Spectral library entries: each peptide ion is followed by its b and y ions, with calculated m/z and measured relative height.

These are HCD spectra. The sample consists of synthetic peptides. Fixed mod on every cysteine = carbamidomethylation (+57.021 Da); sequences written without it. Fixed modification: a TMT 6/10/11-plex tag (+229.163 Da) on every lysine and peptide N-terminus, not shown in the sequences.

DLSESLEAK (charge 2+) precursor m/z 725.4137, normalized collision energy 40
345.197 <100> (b_1)
376.276 <60> (y_1)
447.313 <53> (y_2)
458.281 <33> (b_2)
545.313 <31> (b_3)
576.355 <23> (y_3)
674.356 <43> (b_4)
689.440 <13> (y_4)
761.388 <47> (b_5)
776.472 <29> (y_5)
874.472 <24> (b_6)
905.514 <11> (y_6)
992.546 <19> (y_7)
1003.515 <47> (b_7)
1074.552 <17> (b_8)
1105.630 <15> (y_8)

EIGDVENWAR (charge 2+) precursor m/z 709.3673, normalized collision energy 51
175.119 <61> (y_1)
246.156 <11> (y_2)
359.213 <66> (b_1)
432.235 <5> (y_3)
472.297 <14> (b_2)
529.318 <11> (b_3)
546.278 <7> (y_4)
644.345 <100> (b_4)
675.321 <2> (y_5)
743.414 <9> (b_5)
774.389 <6> (y_6)
872.456 <6> (b_6)
986.499 <1> (b_7)

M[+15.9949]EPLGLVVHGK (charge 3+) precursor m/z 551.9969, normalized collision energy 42
285.682 <54> (y_3^2+)
335.216 <5> (y_4^2+)
376.276 <16> (y_1)
377.206 <4> (b_1)
384.750 <1> (y_5^2+)
433.297 <100> (y_2)
506.248 <18> (b_2)
570.356 <52> (y_3)
574.871 <1> (y_9^2+)
603.301 <4> (b_3)
669.424 <18> (y_4)
716.385 <4> (b_4)
768.493 <5> (y_5)
773.406 <28> (b_5)
886.491 <14> (b_6)
938.598 <1> (y_7)
985.559 <4> (b_7)

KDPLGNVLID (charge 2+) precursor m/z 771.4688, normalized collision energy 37
247.129 <4> (y_2)
485.310 <11> (b_5^2+)
542.332 <100> (b_6^2+)
587.428 <3> (b_1)
591.866 <44> (b_7^2+)
648.408 <14> (b_8^2+)
702.455 <9> (b_2)
704.950 <1> (b_9^2+)
1083.656 <5> (b_6)
1182.725 <1> (b_7)

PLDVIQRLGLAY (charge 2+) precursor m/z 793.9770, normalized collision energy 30
182.081 <5> (y_1)
253.118 <10> (y_2)
440.307 <16> (b_2)
526.327 <24> (b_7^2+)
536.308 <2> (y_5)
555.334 <100> (b_3)
582.869 <9> (b_8^2+)
611.379 <11> (b_9^2+)
654.402 <19> (b_4)
667.922 <31> (b_10^2+)
692.409 <6> (y_6)
703.440 <54> (b_11^2+)
767.486 <20> (b_5)
820.468 <9> (y_7)
895.545 <7> (b_6)
933.552 <10> (y_8)
1032.620 <56> (y_9)
1147.647 <15> (y_10)
1221.752 <2> (b_9)
1260.731 <5> (y_11)